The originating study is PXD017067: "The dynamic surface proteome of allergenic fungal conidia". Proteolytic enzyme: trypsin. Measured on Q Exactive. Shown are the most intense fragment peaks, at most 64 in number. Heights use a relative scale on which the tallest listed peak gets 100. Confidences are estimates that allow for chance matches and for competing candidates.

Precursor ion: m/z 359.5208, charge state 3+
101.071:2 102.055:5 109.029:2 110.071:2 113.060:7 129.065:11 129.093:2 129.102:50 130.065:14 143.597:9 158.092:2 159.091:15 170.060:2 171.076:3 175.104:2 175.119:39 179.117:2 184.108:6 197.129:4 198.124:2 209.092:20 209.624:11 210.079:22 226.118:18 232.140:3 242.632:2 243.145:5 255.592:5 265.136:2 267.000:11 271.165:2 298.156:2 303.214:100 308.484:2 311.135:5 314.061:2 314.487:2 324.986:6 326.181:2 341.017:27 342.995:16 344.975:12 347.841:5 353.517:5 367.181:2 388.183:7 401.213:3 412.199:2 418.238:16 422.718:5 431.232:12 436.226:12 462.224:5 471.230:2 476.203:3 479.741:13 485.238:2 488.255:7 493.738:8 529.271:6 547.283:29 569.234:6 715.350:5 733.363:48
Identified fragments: 175.119 [y1], 303.214 [y2], 418.238 [y3], 209.624 [y3++], 547.283 [y4], 733.363 [y5], 367.181 [y5++], 431.232 [y6++], 488.255 [y7++], 158.092 [y1-NH3], 143.597 [y2-NH3++], 401.213 [y3-NH3], 529.271 [y4-H2O], 715.350 [y5-H2O], 422.718 [y6-NH3++], 479.741 [y7-NH3++], 326.181 [b3-H2O], 353.517 [prec-H2O+++], 243.145 [int NK], 102.055 [Imm-E], 159.091 [Imm-W]
Interpretation: TNKWEDKR (confidence 99%)
Mods: none; Share of listed intensity explained: 51%; Backbone bonds with an ion: 7 of 7; Residues the ladder does not order: none